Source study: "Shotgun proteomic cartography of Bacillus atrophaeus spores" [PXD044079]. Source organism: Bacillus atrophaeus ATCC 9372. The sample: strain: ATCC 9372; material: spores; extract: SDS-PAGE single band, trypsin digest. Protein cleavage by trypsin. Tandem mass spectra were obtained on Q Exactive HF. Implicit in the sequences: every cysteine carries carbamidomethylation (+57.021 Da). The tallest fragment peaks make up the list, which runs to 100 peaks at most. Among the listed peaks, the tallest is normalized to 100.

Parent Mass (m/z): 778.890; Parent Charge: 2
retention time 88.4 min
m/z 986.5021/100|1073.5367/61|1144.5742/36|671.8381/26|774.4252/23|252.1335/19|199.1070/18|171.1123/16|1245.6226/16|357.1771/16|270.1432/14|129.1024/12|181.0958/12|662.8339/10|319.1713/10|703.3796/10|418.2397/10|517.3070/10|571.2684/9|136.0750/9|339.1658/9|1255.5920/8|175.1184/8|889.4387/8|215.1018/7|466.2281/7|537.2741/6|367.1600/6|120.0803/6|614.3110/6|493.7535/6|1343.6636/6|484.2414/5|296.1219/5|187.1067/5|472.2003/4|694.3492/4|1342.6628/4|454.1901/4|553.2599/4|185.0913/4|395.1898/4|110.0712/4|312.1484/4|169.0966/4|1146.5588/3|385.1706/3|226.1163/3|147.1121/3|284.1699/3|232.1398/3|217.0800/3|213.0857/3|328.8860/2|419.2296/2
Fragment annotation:
mz,ion
986.50,y9
1073.54,y10
1144.57,y11
671.84,y13++
774.43,y7
252.13,internal PTA-H2O
199.11,internal PT
171.11,internal PT-CO
1245.62,y12
357.18,internal PTAS
270.14,internal PTA
181.10,internal PT-H2O
662.83,y13-H2O++
319.17,y3
703.38,y6
418.24,y4
517.31,y5
571.27,b6
175.12,y1
889.44,y8
215.10,b2
466.23,b5-H2O
537.27,y10++
614.31,y12-H2O++
493.75,y9++
1343.66,y13 isotope
484.24,b5
187.11,a2
1342.66,y13
553.26,b6-H2O
185.09,internal SP
395.19,b4-H2O
385.17,internal DPTA
232.14,y2
213.09,internal DP
Top hit: VDPTASPDAWVVSGR
P(correct): 99%
Modifications: none
Elemental formula: C68H105N19O23
Theoretical neutral mass: 1555.7631 Da
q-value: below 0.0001
From protein: Large ribosomal subunit assembly factor BipA (bipA, A0ABM5LW21)
Residues: 349-363
Protein's organism: Bacillus atrophaeus
Measured neutral mass: 1555.765 Da
Order taken from the database: V1-D2